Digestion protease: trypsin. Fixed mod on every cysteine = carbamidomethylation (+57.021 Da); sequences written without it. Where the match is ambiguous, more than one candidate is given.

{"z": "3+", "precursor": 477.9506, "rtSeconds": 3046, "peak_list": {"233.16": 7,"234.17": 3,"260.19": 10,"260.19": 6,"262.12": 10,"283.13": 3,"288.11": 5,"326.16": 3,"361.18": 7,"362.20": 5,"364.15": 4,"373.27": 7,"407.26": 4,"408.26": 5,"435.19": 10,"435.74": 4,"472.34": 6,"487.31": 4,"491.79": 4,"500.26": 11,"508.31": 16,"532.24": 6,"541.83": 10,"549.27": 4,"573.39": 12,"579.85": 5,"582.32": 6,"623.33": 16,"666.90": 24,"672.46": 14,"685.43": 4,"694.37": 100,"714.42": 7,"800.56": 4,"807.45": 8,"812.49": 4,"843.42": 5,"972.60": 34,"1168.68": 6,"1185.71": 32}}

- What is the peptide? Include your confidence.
  VFNVGDKVTVLIK
P(correct): 0.99

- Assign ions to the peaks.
  260.19 = y(2), 361.18 = b(3), 373.27 = y(3), 472.34 = y(4), 573.39 = y(5), 666.90 = y(12)++, 672.46 = y(6), 800.56 = y(7), 972.60 = y(9), 1168.68 = y(11)-NH3, 1185.71 = y(11)

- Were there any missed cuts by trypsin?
  Count: 1. Location: after K7.

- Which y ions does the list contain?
  y2, y3, y4, y5, y6, y7, y9, y11 and y12.

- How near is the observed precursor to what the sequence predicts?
  The calculated m/z equals 477.9572; accordingly, the error equals -13.8 ppm.

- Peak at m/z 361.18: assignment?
  m/z 361.18 is b(3): the first 3 residues (VFN), charge 1+.